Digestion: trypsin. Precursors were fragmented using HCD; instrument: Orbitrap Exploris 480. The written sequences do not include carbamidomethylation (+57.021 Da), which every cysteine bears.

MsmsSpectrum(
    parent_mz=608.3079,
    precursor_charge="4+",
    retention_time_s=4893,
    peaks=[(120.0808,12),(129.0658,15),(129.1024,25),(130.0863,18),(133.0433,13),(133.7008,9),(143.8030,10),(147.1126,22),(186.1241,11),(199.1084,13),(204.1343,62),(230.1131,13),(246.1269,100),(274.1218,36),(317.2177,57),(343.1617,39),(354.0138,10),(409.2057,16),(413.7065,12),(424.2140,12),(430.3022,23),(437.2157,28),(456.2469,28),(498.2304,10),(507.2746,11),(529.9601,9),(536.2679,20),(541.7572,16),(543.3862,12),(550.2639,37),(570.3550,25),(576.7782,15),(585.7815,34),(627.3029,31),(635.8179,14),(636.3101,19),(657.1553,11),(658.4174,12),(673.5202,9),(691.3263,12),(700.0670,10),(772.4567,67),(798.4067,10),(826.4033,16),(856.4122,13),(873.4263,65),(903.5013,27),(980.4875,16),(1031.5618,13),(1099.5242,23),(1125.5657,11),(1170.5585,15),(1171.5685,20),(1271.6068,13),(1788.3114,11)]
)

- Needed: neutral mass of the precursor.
  The calculation (m/z − 1.00728) × 4 returns 2429.202 Da.

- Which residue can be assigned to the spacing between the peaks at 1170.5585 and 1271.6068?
  Subtraction gives 101.0483, which matches the residue mass of threonine (T) (101.0477).

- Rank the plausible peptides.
  1. CLLTRDNPEATQQMNDLIIGK (prob. 99%)

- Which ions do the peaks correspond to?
  129.1024 [y1-H2O], 130.0863 [y1-NH3], 133.0433 [a1], 147.1126 [y1], 186.1241 [y2-H2O], 204.1343 [y2], 230.1131 [internal TQ], 246.1269 [a2], 274.1218 [b2], 317.2177 [y3], 343.1617 [internal NDL], 430.3022 [y4], 437.2157 [b7(2+)], 456.2469 [internal NDLI], 507.2746 [y9-H2O(2+)], 543.3862 [y5], 550.2639 [b9(2+)], 576.7782 [b10-H2O(2+)], 585.7815 [b10(2+)], 627.3029 [b11-H2O(2+)], 636.3101 [b11(2+)], 658.4174 [y6], 691.3263 [b12-H2O(2+)], 772.4567 [y7], 873.4263 [b7], 903.5013 [y8], 1031.5618 [y9], 1099.5242 [b9], 1170.5585 [b10], 1171.5685 [b10 13C], 1271.6068 [b11]

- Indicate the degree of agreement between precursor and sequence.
  The theoretical value, m/z 608.3083, yields a relative error of -0.7 ppm.

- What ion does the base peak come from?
  The ion observed at m/z 246.1269 is a2. It represents the first 2 residues (CL), charge 1+, minus CO.

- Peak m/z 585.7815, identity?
  m/z 585.7815 is identified as b10(2+), representing the first 10 residues (CLLTRDNPEA), charge 2+.